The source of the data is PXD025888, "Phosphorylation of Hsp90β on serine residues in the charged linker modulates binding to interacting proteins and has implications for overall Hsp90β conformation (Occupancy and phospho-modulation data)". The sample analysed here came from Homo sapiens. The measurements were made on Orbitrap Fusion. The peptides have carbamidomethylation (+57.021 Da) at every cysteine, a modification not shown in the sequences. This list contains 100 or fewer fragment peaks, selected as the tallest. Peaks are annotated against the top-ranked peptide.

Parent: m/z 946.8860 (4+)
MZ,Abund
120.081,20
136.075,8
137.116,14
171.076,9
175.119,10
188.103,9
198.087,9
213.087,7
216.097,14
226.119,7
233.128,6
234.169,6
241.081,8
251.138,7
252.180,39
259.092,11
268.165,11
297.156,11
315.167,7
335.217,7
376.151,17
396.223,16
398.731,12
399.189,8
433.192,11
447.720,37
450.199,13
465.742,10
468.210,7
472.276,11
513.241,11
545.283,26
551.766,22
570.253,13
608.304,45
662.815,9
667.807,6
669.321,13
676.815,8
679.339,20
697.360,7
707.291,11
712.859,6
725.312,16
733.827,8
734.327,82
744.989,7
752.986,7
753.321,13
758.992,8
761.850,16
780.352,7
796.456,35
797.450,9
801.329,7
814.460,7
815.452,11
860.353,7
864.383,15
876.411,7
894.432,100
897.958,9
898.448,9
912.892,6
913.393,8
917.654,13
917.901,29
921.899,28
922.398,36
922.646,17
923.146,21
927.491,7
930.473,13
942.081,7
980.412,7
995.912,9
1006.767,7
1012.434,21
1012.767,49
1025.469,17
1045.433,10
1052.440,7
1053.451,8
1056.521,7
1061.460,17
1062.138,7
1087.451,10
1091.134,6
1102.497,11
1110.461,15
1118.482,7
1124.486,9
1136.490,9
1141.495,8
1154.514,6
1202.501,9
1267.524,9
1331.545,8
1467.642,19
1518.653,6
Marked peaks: y2 +PK[Label:13C(6)15N(2)] = 252.180 | y3 +T[Phospho] = 433.192 | y4 +H = 570.253 | y5 +V = 669.321 | y6(2+) +Q = 399.189 | y7 +P = 894.432 | y7(2+) = 447.720 | y8 +M = 1025.469 | y8(2+) = 513.241 | y9 +E = 1154.514 | b2 +TR[Label:13C(6)15N(4)] = 268.165 | b3 +Q = 396.223 | b5 +PD = 608.304 | b6 +A = 679.339 | b7 +K[Label:13C(6)15N(2)] = 815.452 | b8 +D = 930.473 | b8(2+) = 465.742 | b10(2+) +GD = 551.766 | b12(2+) +SY = 676.815 | b13 +D = 1467.642 | b13(2+) = 734.327 | b15(2+) +PY = 864.383 | b16(2+) +D = 921.899 | y1-H2O = 137.116 | y2-H2O = 234.169 | y3-H3PO4 = 335.217 | y4-H3PO4 = 472.276 | y6-NH3 = 780.352 | y7-H3PO4 = 796.456 | y7-H3PO4(2+) = 398.731 | y8-H3PO4 = 927.491 | y18-H3PO4(2+) = 1110.461 | b2-NH3 = 251.138 | b12-H2O(2+) = 667.807 | b16-H2O(2+) = 912.892 | b16-NH3(2+) = 913.393 | b19-H3PO4(2+) = 1087.451 | b21-H3PO4(2+) = 1202.501 | b23-H3PO4(2+) = 1331.545 | prec-H3PO4(4+) = 922.398 | internal PD = 213.087 | internal QP = 226.119 | internal EE-H2O = 241.081 | internal EE = 259.092 | internal YDP = 376.151 | F immonium = 120.081 | Y immonium = 136.075 | y7-H3PO4+i = 797.450 | prec-H3PO4(4+)+i = 922.646
Candidate peptides:
1. TR[Label:13C(6)15N(4)]QPDAK[Label:13C(6)15N(2)]DGDSYDPYDFS[Phospho]DTEEEMPQVHT[Phospho]PK[Label:13C(6)15N(2)]	0.75
2. TR[Label:13C(6)15N(4)]QPDAK[Label:13C(6)15N(2)]DGDSYDPYDFSDT[Phospho]EEEMPQVHT[Phospho]PK[Label:13C(6)15N(2)]	0.25
The site of the modification is ambiguous.
From protein: DNA replication licensing factor MCM3 (MCM3, P25205)
Measured neutral mass: 3783.515 Da